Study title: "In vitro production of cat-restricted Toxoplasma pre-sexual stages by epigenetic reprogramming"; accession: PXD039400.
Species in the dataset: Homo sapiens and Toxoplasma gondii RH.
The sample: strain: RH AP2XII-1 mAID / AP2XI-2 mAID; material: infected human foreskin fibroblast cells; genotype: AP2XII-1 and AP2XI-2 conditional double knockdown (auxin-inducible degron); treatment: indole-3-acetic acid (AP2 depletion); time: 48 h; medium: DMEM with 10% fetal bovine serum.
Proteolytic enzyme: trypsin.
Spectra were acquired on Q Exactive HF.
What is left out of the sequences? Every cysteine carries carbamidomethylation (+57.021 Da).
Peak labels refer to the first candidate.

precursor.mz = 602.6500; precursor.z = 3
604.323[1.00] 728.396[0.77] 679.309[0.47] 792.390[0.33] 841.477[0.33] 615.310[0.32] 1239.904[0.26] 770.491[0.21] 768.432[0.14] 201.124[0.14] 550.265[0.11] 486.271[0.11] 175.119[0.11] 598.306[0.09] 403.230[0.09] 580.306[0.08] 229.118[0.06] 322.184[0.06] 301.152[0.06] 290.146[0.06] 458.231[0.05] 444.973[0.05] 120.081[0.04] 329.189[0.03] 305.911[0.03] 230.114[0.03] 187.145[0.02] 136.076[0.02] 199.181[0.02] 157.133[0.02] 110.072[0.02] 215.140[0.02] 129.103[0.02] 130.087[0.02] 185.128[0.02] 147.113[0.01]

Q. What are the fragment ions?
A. 175.12 (y1); 201.12 (a2); 229.12 (b2); 290.15 (y2); 301.15 (internal-TQA); 403.23 (y3); 486.27 (y4-CH4SO); 550.27 (y4); 615.31 (y5-CH4SO); 679.31 (y5); 728.40 (y6-CH4SO); 792.39 (y6); 841.48 (y7-CH4SO)

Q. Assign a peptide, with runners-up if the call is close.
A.
1. DLTQALSATLLEM(ox)LDR	near certain, 99%

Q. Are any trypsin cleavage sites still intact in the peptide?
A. The peptide contains none.

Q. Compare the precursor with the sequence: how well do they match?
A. Against the calculated m/z of 602.6486, the error is +2.3 ppm.

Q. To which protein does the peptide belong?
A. Importin-beta N-terminal domain-containing protein (BN1205_063990, V4ZJA7, Toxoplasma gondii), residues 632 to 647.